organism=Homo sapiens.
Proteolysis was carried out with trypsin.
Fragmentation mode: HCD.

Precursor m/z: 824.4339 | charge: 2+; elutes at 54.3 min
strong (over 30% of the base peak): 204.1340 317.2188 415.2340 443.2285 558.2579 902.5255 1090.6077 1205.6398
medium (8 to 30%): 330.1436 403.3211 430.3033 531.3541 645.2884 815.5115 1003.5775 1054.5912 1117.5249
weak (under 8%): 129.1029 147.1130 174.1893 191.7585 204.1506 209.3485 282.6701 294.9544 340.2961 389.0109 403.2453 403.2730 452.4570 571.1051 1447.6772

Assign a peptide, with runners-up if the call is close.
(pyro)-QFAIDSTSGQVTLIGK - very high

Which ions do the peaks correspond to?
mz,ion
204.1340,y2
1205.6398,y12
902.5255,y9
415.2340,a4
1090.6077,y11
443.2285,b4
558.2579,b5
317.2188,y3
1003.5775,y10
1117.5249,b11
430.3033,y4
330.1436,b3
815.5115,y8
531.3541,y5
645.2884,b6
129.1029,y1-H2O
147.1130,y1

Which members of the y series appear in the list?
y1, y2, y3, y4, y5, y8, y9, y10, y11 and y12.